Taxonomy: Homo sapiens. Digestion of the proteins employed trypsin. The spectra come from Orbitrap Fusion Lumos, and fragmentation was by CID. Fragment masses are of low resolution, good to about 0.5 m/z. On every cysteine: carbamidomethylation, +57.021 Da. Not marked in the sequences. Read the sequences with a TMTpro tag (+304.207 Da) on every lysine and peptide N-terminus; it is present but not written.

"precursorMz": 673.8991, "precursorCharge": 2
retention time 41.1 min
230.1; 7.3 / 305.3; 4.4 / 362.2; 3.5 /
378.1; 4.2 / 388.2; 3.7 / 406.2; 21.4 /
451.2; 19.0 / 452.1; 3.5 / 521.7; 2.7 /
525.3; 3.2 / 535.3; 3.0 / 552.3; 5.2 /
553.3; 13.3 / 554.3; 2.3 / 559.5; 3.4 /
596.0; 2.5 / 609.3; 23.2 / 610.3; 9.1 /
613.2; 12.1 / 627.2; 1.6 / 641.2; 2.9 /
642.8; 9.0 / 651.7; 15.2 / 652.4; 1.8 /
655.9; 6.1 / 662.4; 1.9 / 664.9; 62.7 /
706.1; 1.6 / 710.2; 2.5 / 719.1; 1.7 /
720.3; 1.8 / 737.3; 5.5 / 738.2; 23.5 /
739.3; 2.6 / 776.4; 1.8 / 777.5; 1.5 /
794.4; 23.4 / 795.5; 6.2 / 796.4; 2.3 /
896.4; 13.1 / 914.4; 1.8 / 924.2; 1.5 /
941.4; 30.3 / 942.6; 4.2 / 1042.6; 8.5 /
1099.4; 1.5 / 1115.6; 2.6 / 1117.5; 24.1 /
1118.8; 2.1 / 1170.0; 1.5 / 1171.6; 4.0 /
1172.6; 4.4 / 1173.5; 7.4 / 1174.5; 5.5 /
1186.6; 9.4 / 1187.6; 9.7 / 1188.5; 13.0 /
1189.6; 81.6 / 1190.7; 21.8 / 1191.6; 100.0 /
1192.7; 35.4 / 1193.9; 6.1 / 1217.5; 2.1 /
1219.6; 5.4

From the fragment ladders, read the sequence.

With m/z 673.8991 and charge 2+, the precursor has a neutral mass of 1345.784 Da.

Reading the y ions from the C-terminus, with water plus a proton (19.018) as the start:
y1 451.2: +432.2 = K(+304.21)
y2 552.3: +101.1 = T
y3 609.3: +57.0 = G
y4 737.3: +128.0 = Q
y5 794.4: +57.1 = G
y6 941.4: +147.0 = F
Last y ion to MH+: 405.4 = T with the terminal +304.21

The b ions, taken from the N-terminus, build up from a proton (1.007):
b1 406.2: +405.2 = T with the terminal +304.21
b2 553.3: +147.1 = F
b3 610.3: +57.0 = G
b4 738.2: +127.9 = Q
b6 896.4: +158.2 = possibly A + S, or G + T (order not shown)
Delta (MH+ - H2O - last b): 432.4 = K(+304.21)

The assignment is TFGQGTK, and calculation gives its mass as 1345.785 Da.

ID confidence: 99%
Fragment assignments: 451.2 y1, 552.3 y2, 609.3 y3, 737.3 y4, 794.4 y5, 941.4 y6, 406.2 b1, 553.3 b2, 610.3 b3, 738.2 b4, 896.4 b6, 776.4 y5-H2O, 378.1 a1, 525.3 a2, 664.9 prec-H2O 2+, 452.1 y1 isotope, 554.3 b2 isotope, 739.3 b4 isotope, 942.6 y6 isotope